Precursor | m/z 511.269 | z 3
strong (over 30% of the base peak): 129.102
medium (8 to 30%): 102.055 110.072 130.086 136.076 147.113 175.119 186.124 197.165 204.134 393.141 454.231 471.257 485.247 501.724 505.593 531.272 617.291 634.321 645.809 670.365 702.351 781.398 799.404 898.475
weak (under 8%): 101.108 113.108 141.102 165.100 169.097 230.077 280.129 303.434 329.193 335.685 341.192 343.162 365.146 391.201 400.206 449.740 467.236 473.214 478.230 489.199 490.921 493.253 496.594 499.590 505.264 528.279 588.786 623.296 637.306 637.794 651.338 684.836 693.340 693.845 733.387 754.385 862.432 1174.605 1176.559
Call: KINDYVEK(cam)GSHGK
Confidence in the match: favoured, 75%
Neutral mass: 1530.785 Da
Interpreted peaks: 101.108 a1; 102.055 immonium E; 110.072 immonium H; 129.102 y1-H2O; 130.086 y1-NH3; 136.076 immonium Y; 147.113 y1; 186.124 y2-H2O; 204.134 y2; 230.077 int ND; 335.685 y6^2+; 341.192 y3; 343.162 int IND; 391.201 y7-H2O^2+; 393.141 int NDY; 400.206 y7^2+; 449.740 y8^2+; 454.231 b4-NH3; 467.236 y5-H2O; 471.257 b4; 485.247 y5; 505.264 precursor-H2O^3+; 505.593 precursor-NH3^3+; 531.272 y9^2+; 588.786 y10^2+; 617.291 b5-NH3; 634.321 b5; 645.809 y11^2+; 670.365 y6; 684.836 b12-NH3^2+; 693.340 b12^2+; 693.845 b12^2+ isotope; 702.351 y12^2+; 733.387 b6; 781.398 y7-H2O; 799.404 y7; 862.432 b7; 898.475 y8; 1176.559 y10

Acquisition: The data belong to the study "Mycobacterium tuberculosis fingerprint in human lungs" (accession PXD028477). The study covers Homo sapiens and Mycobacterium tuberculosis H37Rv. Experimental condition: material: exhaled breath condensate; extract: total protein, trypsin digest. Proteolysis: trypsin. Instrument for these spectra: Q Exactive HF-X.